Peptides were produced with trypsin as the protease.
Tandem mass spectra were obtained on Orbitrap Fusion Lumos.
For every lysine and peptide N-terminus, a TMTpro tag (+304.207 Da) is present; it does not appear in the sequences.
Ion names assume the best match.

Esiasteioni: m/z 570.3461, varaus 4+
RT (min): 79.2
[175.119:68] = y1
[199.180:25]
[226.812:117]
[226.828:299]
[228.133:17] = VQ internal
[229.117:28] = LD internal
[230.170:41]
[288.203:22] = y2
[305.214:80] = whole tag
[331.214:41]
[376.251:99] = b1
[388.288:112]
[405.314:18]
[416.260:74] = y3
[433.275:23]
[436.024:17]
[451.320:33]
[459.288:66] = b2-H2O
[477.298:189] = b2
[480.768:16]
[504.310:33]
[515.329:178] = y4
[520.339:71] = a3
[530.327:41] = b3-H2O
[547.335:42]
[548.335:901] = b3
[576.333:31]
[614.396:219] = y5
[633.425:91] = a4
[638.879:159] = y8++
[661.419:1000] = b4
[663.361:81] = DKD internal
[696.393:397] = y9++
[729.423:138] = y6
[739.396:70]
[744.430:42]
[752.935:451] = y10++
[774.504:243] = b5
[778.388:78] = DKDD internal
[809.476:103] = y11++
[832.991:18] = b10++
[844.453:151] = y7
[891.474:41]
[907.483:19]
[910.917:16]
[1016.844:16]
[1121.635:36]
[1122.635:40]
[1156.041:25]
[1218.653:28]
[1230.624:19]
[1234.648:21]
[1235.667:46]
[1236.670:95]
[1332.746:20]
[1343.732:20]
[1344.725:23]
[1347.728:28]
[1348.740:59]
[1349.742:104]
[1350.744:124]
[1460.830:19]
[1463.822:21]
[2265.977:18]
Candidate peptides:
#1 ATALILDKDDVVQLR	confident, 99%
Mods: only the fixed ones
Calculated mass: 2277.3553 Da
Precursor error: -0.0 ppm
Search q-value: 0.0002
Observed mass: 2277.355 Da
Residues whose order the peaks leave open: none